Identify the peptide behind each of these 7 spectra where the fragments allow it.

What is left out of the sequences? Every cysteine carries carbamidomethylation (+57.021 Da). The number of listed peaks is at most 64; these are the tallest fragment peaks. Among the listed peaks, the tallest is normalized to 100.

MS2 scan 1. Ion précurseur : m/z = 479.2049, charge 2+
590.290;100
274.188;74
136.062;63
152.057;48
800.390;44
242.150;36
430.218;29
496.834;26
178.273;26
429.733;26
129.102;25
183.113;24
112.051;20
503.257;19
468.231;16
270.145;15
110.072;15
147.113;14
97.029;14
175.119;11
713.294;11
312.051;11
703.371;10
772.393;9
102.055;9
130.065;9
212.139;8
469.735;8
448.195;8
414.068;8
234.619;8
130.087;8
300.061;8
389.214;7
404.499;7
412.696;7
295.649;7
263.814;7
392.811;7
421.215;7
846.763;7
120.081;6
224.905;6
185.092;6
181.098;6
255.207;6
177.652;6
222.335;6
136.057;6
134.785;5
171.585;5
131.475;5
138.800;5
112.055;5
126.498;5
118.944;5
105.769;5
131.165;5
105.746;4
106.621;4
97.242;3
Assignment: SS(ph)LSNDVR (toss-up) or S(ph)SLSNDVR (toss-up)
Positional isomers that this scan does not fully resolve.
Measured neutral mass: 956.395 Da
Annotated peaks (top candidate):
y1 +R 175.119
y2 +V 274.188
y3 +D 389.214
y4 +N 503.257
y5 +S 590.290
y5^2 295.649
y6 +L 703.371
y7-H3PO4 772.393
b3-H3PO4 270.145
parent-H3PO4^2 430.218

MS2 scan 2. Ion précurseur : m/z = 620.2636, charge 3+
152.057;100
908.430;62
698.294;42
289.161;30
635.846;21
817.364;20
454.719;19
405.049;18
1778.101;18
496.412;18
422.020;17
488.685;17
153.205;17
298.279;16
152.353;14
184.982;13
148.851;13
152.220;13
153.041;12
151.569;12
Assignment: unknown
Measured neutral mass: 1857.769 Da

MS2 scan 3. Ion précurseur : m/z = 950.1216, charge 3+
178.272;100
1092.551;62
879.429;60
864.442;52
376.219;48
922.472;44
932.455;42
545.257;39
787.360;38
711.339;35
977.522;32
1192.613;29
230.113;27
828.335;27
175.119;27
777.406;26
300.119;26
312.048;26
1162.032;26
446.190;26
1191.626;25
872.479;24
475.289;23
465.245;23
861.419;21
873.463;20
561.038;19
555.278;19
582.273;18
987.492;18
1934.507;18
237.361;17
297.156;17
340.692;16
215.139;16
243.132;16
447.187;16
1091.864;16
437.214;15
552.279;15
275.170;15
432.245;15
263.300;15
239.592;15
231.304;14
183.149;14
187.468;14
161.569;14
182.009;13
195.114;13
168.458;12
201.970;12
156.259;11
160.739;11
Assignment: none found
Measured neutral mass: 2847.343 Da

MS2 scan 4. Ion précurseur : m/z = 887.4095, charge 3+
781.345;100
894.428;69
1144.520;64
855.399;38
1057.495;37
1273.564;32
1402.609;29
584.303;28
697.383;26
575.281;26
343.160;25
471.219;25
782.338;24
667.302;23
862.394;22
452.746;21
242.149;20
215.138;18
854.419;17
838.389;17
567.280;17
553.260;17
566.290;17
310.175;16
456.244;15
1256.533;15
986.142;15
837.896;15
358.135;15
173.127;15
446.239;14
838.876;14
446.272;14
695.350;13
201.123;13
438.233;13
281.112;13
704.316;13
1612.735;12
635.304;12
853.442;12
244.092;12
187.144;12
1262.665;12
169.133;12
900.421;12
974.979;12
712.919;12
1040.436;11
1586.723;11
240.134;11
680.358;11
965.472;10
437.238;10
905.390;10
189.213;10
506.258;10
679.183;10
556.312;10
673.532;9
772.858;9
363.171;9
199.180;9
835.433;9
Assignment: LQNDLISS(ph)PPLEESYINNDQYK (very likely) or LQNDLIS(ph)SPPLEESYINNDQYK (long shot)
Positional isomers that this scan does not fully resolve.
Backbone bonds with an ion: 16 of 21; Measured neutral mass: 2659.207 Da; Residues whose order the peaks leave open: L1-Q2, N3-D4, S7-S8, P10-L11, Y21-K22
Annotated peaks (top candidate):
y2 +YK 310.175
y3 +Q 438.233
y4 +D 553.260
y5 +N 667.302
y6 +N 781.345
y7 +I 894.428
y8 +Y 1057.495
y9 +S 1144.520
y10 +E 1273.564
y11 +E 1402.609
y13 +PL 1612.735
y14^2 +P 855.399
b2 +LQ 242.149
b4 +ND 471.219
b5 +L 584.303
b6 +I 697.383
y10-NH3 1256.533
b5-H2O 566.290
b5-NH3 567.280
b6-NH3 680.358
b8-H3PO4 853.442
a5 556.312
internal IS-CO 173.127
internal IS 201.123
internal DQ 244.092
internal NDL 343.160
internal QND 358.135
internal PPLE 437.238
internal NDLI 456.244
y6 iso1 782.338

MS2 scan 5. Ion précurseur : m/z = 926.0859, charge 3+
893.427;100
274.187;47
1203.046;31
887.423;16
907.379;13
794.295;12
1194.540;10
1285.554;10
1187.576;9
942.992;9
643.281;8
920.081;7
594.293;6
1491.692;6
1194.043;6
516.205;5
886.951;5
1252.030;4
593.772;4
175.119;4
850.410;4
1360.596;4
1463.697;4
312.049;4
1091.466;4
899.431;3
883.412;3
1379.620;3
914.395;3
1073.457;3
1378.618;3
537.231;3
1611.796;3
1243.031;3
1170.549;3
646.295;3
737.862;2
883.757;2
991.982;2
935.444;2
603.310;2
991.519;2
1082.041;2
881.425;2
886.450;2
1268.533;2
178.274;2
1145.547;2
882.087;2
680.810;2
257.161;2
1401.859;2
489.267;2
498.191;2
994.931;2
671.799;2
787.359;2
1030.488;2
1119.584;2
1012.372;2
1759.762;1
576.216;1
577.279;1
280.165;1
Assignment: unidentified
Measured neutral mass: 2775.236 Da

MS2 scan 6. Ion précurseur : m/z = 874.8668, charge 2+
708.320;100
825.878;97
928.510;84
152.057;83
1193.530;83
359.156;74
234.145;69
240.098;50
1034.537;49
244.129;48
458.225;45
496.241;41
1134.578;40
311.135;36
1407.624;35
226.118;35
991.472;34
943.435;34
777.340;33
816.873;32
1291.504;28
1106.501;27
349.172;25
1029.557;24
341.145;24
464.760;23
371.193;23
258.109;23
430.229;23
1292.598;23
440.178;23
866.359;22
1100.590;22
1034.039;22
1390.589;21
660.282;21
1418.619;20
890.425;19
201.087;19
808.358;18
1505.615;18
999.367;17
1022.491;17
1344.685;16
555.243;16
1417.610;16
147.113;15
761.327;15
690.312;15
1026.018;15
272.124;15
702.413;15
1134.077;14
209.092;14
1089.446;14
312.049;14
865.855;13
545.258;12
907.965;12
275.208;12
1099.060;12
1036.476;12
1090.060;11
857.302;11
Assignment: DKDVSDTLS(ph)PDFDSK (near certain)
Backbone bonds with an ion: 11 of 14; Measured neutral mass: 1747.719 Da; Residues whose order the peaks leave open: D1-K2, L8-S9, P10-D11
Annotated peaks:
y1 +K 147.113
y2 +S 234.145
y3 +D 349.172
y4 +F 496.241
y6 +PD 708.320
y9 +TLS(ph) 1089.446
y11 +SD 1291.504
y12 +V 1390.589
y13 +D 1505.615
b2 +DK 244.129
b3 +D 359.156
b4 +V 458.225
b5 +S 545.258
b6 +D 660.282
b7 +T 761.327
y6-H2O 690.312
y7-H3PO4 777.340
y7-H2O 857.302
y8-H3PO4 890.425
y9-H3PO4 991.472
y10-H3PO4 1106.501
y11-H3PO4 1193.530
y12-H3PO4 1292.598
y13-H3PO4 1407.624
b2-H2O 226.118
b3-H2O 341.145
b9-H3PO4 943.435
b13-H3PO4 1417.610
a4 430.229
parent-H3PO4^2 825.878
parent-H2O^2 865.855
parent-NH3^2 866.359
b13-H3PO4 iso1 1418.619

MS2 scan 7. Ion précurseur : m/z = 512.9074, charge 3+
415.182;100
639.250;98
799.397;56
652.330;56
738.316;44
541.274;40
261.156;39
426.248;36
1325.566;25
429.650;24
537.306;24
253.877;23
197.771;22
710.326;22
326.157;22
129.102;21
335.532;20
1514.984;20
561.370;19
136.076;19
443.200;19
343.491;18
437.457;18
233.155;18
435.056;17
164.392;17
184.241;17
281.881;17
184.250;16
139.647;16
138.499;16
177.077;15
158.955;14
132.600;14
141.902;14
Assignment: S(ph)RTVDVFDYINK (likely) or SRT(ph)VDVFDYINK (long shot)
Positional isomers that this scan does not fully resolve.
Measured neutral mass: 1535.700 Da
Annotated peaks (top candidate):
y2 +NK 261.156
y4 +YI 537.306
y5 +D 652.330
y6 +F 799.397
b5 639.250
b6 +V 738.316
b7^2 +F 443.200
y1-H2O 129.102
b4-H3PO4 426.248
b5-H3PO4 541.274
a6 710.326
immonium Y 136.076

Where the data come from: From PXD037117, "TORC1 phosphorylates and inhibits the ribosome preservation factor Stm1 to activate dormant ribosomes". Species in the dataset: Saccharomyces cerevisiae and Homo sapiens. Data acquired on Orbitrap Fusion Lumos.